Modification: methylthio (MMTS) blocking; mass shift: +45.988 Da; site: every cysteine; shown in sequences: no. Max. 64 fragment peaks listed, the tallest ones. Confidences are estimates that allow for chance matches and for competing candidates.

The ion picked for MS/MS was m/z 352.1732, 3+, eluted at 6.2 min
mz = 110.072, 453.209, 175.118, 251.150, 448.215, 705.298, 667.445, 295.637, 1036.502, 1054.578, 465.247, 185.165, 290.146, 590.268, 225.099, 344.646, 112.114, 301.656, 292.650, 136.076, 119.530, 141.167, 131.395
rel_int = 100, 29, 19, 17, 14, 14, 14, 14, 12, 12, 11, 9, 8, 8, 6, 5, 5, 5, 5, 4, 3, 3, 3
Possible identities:
  HLVN(deam)HYDR	99%
Calculated monoisotopic mass: 1053.4992 Da
Intensity explained: 77%
Backbone bonds with an ion: 6 of 7
Fragment annotation: 110.072 is imm. H, 453.209 is y3, 175.118 is y1, 251.150 is b2, 448.215 is b4-NH3, 705.298 is y5, 295.637 is y4 2+, 465.247 is b4, 290.146 is y2, 590.268 is y4, 301.656 is b5 2+, 292.650 is b5-H2O 2+, 136.076 is imm. Y

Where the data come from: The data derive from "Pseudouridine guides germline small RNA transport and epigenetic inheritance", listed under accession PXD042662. Sampled organism(s): Arabidopsis thaliana. The sample: extract: anti-GFP immunoprecipitation. The enzyme used for digestion was trypsin. Mass spectrometer used: Orbitrap Exploris 480.